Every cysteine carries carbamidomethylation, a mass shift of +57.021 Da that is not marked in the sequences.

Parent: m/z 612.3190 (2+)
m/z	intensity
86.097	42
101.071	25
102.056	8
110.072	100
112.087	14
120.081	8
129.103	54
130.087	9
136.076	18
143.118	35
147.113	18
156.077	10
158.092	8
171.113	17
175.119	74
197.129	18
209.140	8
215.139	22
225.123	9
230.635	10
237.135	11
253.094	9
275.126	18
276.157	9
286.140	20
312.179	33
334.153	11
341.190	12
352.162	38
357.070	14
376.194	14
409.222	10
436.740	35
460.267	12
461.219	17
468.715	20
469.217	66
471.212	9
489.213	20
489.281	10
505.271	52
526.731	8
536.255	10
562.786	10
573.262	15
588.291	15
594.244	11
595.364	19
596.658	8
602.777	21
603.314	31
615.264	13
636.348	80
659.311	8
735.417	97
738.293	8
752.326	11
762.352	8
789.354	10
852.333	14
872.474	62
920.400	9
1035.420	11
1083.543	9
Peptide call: VDHHVFISNR [0.99]
Molecular formula: C54H82N18O15
Calculated monoisotopic mass: 1222.6207 Da
Mass error: +2.2 ppm
Bonds covered: 8 of 9
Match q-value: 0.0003
Measured neutral mass: 1222.623 Da
Order not fixed by the main ion series: S8-N9
Annotation:
86.097	42	immonium L/I
101.071	25	n/a
102.056	8	n/a
110.072	100	immonium H
112.087	14	immonium R-NH3
120.081	8	immonium F
129.103	54	n/a
130.087	9	n/a
136.076	18	n/a
143.118	35	n/a
147.113	18	n/a
156.077	10	n/a
158.092	8	y1-NH3
171.113	17	n/a
175.119	74	y1
197.129	18	n/a
209.140	8	internal HV-CO
215.139	22	n/a
225.123	9	n/a
230.635	10	n/a
237.135	11	internal HV
253.094	9	internal DH
275.126	18	internal HH
276.157	9	n/a
286.140	20	n/a
312.179	33	n/a
334.153	11	b3-H2O
341.190	12	n/a
352.162	38	b3
357.070	14	n/a
376.194	14	y3
409.222	10	n/a
436.740	35	y7(2+)
460.267	12	n/a
461.219	17	n/a
468.715	20	n/a
469.217	66	n/a
471.212	9	b4-H2O
489.213	20	n/a
489.281	10	y4
505.271	52	y8(2+)
526.731	8	n/a
536.255	10	n/a
562.786	10	y9(2+)
573.262	15	n/a
588.291	15	b5
594.244	11	n/a
595.364	19	n/a
596.658	8	n/a
602.777	21	n/a
603.314	31	precursor-H2O(2+)
615.264	13	n/a
636.348	80	y5
659.311	8	n/a
735.417	97	y6
738.293	8	n/a
752.326	11	n/a
762.352	8	n/a
789.354	10	n/a
852.333	14	n/a
872.474	62	y7
920.400	9	n/a
1035.420	11	n/a
1083.543	9	n/a

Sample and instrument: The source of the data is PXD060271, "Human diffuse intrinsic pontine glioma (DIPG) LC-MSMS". Sample origin: Homo sapiens. The sample: material: cells; extract: anti-Flag immunoprecipitation. Proteolytic enzyme: trypsin. Fragment spectra were generated by HCD and measured on Q Exactive HF.